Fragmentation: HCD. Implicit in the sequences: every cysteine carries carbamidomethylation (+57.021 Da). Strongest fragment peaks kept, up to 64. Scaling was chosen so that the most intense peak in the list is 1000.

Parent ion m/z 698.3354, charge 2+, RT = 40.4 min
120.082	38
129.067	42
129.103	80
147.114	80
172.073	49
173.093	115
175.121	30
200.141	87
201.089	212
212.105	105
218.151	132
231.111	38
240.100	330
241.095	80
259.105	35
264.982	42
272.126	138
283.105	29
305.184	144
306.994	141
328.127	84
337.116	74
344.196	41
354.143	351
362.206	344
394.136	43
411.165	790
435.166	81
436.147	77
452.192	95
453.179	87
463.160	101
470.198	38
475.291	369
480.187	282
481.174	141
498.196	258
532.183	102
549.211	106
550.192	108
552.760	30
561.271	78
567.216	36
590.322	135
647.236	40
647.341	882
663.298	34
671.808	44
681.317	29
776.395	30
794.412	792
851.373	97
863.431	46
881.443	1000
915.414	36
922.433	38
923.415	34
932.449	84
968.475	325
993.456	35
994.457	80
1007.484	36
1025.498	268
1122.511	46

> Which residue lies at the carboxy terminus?
It is lysine (K).

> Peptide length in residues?
14 residues long.

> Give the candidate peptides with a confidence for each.
QQNGSSFGDLGSAK
ID confidence: 0.99

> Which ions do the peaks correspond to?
{"y1": 147.114, "y2": 218.151, "y3": 305.184, "y4": 362.206, "y5": 475.291, "y6": 590.322, "y7": 647.341, "y8": 794.412, "y9": 881.443, "y10": 968.475, "y11": 1025.498, "y1-H2O": 129.103, "y2-H2O": 200.141, "y4-H2O": 344.196, "y8-H2O": 776.395, "y9-H2O": 863.431, "y11-H2O": 1007.484, "y12-NH3": 1122.511, "y12-H2O 2+": 561.271, "b2-NH3": 240.100, "b3-NH3": 354.143, "b4-NH3": 411.165, "b5-NH3": 498.196, "int(NG)": 172.073, "int(NGS-H2O)": 241.095, "int(NGS)": 259.105, "imm. F": 120.082}

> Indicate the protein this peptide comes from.
Arf-GAP domain and FG repeat-containing protein 2 (AGFG2, O95081), residues 431 to 444.

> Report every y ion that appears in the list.
y1, y2, y3, y4, y5, y6, y7, y8, y9, y10 and y11.